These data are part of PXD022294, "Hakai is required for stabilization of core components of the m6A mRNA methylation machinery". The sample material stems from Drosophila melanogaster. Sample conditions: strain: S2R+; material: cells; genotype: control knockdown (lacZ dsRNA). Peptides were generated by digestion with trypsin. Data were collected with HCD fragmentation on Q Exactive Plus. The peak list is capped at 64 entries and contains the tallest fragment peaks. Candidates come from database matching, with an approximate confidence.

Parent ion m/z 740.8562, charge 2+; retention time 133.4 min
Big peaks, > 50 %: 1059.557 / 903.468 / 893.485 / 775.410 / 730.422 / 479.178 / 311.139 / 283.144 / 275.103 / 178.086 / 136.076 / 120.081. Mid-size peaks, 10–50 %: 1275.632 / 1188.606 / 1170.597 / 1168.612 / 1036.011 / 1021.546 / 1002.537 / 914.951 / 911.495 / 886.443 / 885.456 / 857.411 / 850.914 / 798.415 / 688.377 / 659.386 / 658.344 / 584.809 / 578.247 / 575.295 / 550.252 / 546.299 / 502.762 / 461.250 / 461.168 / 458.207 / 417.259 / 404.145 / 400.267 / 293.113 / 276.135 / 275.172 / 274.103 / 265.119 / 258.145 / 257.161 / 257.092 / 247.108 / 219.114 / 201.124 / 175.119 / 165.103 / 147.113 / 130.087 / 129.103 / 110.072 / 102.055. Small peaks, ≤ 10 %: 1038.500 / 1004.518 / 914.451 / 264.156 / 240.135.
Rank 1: [Acetyl]-YSEGVQSLNWQK - 85%
Theoretical neutral mass: 1479.6994 Da; Share of listed intensity explained: 56%; Measured neutral mass: 1479.698 Da
Fragment matches: 102.055 imm. E, 129.103 y1-H2O, 130.087 y1-NH3, 136.076 imm. Y, 147.113 y1, 178.086 a1, 201.124 int. SL, 257.161 y2-H2O, 258.145 y2-NH3, 265.119 a2, 274.103 int. SEG, 275.103 b2-H2O, 275.172 y2, 293.113 b2, 404.145 b3-H2O, 461.168 b4-H2O, 461.250 y3, 479.178 b4, 550.252 a5, 575.295 y4, 578.247 b5, 688.377 y5, 775.410 y6, 885.456 y7-H2O, 886.443 y7-NH3, 903.468 y7, 1002.537 y8, 1059.557 y9, 1170.597 y10-H2O, 1188.606 y10, 1275.632 y11